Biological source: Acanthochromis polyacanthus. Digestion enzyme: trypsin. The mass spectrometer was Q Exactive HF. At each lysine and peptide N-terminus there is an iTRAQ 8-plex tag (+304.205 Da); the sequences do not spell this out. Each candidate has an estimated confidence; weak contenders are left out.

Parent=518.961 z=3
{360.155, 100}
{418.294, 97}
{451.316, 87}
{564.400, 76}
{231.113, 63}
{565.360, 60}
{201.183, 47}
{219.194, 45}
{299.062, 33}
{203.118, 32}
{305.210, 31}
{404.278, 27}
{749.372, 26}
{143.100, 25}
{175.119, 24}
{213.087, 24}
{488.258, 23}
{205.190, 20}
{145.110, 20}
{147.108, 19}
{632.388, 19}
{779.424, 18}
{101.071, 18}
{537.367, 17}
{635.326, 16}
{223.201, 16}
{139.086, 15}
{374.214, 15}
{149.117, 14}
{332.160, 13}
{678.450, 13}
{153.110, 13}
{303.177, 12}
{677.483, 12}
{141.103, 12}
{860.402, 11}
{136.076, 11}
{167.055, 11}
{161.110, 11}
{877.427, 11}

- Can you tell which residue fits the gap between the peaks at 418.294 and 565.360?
  The gap equals 147.066 and corresponds to phenylalanine (F), which has a residue mass of 147.068.

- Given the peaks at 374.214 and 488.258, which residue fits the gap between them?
  Observed 114.044, residue mass 114.043, matched to asparagine (N).

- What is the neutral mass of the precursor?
  Neutral mass: 1553.861 Da; formula: (m/z − 1.00728) × 3.

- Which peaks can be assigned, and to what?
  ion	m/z
y1	175.119
y3	303.177
y4	374.214
y5	488.258
y6	635.326
y7	749.372
y8	877.427
b1	418.294
b2	565.360
b3	678.450
y8-NH3	860.402
a2	537.367
immonium Q	101.071
cleaved tag	305.210

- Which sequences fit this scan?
  LFLQNFNAGAR (0.99)

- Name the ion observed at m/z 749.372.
  For m/z 749.372, the assignment is y7: the last 7 residues (NFNAGAR), charge 1+.